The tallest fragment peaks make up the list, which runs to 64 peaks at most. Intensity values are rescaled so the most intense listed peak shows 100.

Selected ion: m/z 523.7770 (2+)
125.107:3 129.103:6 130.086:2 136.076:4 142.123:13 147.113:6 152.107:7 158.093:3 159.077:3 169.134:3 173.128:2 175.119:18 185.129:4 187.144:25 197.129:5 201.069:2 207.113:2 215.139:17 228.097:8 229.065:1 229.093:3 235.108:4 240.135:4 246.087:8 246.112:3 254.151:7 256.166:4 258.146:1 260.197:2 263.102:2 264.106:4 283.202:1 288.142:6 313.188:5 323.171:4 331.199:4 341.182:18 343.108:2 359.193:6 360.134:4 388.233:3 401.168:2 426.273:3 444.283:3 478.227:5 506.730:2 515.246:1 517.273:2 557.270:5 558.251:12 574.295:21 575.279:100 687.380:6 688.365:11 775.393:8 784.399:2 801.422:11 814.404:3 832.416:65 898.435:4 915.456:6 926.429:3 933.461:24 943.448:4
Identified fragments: 158.093 (y1-NH3); 159.077 (internal TG); 175.119 (y1); 187.144 (a2); 197.129 (b2-H2O); 215.139 (b2); 240.135 (internal GSI-H2O); 254.151 (b3-H2O); 258.146 (internal GSI); 288.142 (y5²⁺); 331.199 (a4); 341.182 (b4-H2O); 359.193 (b4); 401.168 (internal PSSE); 478.227 (y4); 557.270 (y5-H2O); 558.251 (y5-NH3); 575.279 (y5); 688.365 (y6); 775.393 (y7); 814.404 (y8-H2O); 832.416 (y8); 915.456 (y9-H2O); 933.461 (y9)
Matches:
1) LTGSIPSSER | almost certain
Mods: none; Molecular formula: C43H75N13O17; Theoretical neutral mass: 1045.5404 Da; Mass error: -0.9 ppm; Explained intensity: 67%; Bonds covered: 7 of 9; Protein's organism: Solanum lycopersicum; Observed mass: 1045.539 Da

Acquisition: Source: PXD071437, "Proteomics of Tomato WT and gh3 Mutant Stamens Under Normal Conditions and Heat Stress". The sample derives from Solanum lycopersicum. Experimental condition: strain: Micro-Tom; material: stamens from 10 mm floral buds. Digest: trypsin. MS used: Q Exactive.